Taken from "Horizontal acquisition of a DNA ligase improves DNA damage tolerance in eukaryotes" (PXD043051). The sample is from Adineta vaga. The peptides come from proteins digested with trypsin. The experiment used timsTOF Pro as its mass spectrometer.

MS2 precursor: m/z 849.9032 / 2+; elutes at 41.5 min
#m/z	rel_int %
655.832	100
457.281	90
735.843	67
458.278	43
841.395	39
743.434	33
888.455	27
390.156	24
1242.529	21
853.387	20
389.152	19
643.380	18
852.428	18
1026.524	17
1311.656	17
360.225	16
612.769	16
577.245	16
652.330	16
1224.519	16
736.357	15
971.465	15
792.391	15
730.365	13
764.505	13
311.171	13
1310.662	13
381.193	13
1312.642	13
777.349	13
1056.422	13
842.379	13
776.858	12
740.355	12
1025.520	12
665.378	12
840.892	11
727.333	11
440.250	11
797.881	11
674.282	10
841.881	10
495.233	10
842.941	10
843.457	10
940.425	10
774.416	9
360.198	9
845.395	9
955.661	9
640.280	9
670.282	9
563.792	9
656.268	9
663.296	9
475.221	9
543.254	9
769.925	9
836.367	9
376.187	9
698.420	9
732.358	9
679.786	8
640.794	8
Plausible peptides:
#1 DIC[Carbamidomethyl]PSTHNMSVPNVK [near certain, 99%]
Theoretical neutral mass: 1697.7865 Da | Precursor mass error: +3.1 ppm | Cleavages seen: 11 of 14 | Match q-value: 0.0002 | Measured neutral mass: 1697.792 Da | Peptide ends: one end was not made by the enzyme | Order taken from the database: P4-S5, S10-V11, N13-V14
What each peak is:
m/z 655.832: y12^2
m/z 457.281: y4
m/z 735.843: y13^2
m/z 841.395: precursor-17^2
m/z 888.455: y8
m/z 1242.529: b11
m/z 389.152: b3
m/z 643.380: y6
m/z 1311.656: y12 13C
m/z 360.225: y3
m/z 612.769: b11-18^2
m/z 1224.519: b11-18
m/z 792.391: y14^2
m/z 311.171: internal-VPN
m/z 1310.662: y12
m/z 1056.422: b9
m/z 776.858: b14^2
m/z 1025.520: y9
m/z 840.892: precursor-18^2
m/z 727.333: y13-17^2
m/z 440.250: y4-17
m/z 674.282: b6
m/z 774.416: y7
m/z 670.282: b12^2
m/z 563.792: y10^2
m/z 656.268: b6-18